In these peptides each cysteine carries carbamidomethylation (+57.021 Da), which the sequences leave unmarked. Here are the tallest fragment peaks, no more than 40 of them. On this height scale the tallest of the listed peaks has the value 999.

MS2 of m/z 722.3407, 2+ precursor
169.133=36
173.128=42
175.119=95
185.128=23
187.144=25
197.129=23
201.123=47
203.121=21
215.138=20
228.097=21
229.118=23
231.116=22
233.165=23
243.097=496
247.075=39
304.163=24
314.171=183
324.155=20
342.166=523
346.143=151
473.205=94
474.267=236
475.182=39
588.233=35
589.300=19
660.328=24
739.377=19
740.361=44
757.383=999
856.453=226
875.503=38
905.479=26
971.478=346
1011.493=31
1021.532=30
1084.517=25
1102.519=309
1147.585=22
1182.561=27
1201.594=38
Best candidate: [Acetyl]-AEVMDVPADGLER (prob. 99%)
Modifications: acetylation on the N-terminus
Formula: C60H98N16O23S
Precursor error: -3.0 ppm
Intensity explained: 93%
Backbone bonds with an ion: 10 of 12
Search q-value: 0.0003
Stretches of unproven order: A1-E2, G10-L11
Fragment assignments:
169.133=36 int(VP-CO)
173.128=42 none
175.119=95 y1
185.128=23 none
187.144=25 none
197.129=23 int(VP)
201.123=47 int(EV-CO)
203.121=21 int(VM-CO)
215.138=20 none
228.097=21 none
229.118=23 int(EV)
231.116=22 int(VM)
233.165=23 none
243.097=496 b2
247.075=39 int(MD)
304.163=24 y2
314.171=183 a3
324.155=20 b3-H2O
342.166=523 b3
346.143=151 int(VMD)
473.205=94 b4
474.267=236 y4
475.182=39 int(EVMD)
588.233=35 b5
589.300=19 y5
660.328=24 y6
739.377=19 y7-H2O
740.361=44 y7-NH3
757.383=999 y7
856.453=226 y8
875.503=38 none
905.479=26 none
971.478=346 y9
1011.493=31 none
1021.532=30 none
1084.517=25 y10-H2O
1102.519=309 y10
1147.585=22 none
1182.561=27 none
1201.594=38 y11

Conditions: Species: Nicotiana benthamiana. Conditions of this sample: material: leaf. Digested with trypsin. Mass spectrometer: Q Exactive. Fragmentation method: HCD.